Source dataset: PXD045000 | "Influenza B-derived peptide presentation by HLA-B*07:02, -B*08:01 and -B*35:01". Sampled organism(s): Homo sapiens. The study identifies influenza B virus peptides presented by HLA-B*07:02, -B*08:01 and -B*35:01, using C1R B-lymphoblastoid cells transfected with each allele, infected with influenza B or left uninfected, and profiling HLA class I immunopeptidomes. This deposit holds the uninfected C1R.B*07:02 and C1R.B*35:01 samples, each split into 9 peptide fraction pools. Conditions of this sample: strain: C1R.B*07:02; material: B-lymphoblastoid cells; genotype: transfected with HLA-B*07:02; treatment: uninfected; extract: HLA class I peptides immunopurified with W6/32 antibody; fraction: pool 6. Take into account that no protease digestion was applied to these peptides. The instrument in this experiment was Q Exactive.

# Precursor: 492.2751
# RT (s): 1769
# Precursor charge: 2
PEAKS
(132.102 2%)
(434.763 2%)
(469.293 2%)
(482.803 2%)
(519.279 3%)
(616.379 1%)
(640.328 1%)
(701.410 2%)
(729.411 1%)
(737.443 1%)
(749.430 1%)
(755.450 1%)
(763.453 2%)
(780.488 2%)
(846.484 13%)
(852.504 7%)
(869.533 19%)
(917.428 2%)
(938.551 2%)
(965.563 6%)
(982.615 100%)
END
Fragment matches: 749.430 [y7], 846.484 [y8]
ID: HPARVAFSV
Reliability: 90%
Explained intensity: 8% | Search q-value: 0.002 | From protein: Large ribosomal subunit protein uL3 (RPL3, P39023) | Residues: 258-266 | Protein's organism: Homo sapiens | Order not shown by the fragments: A3-V9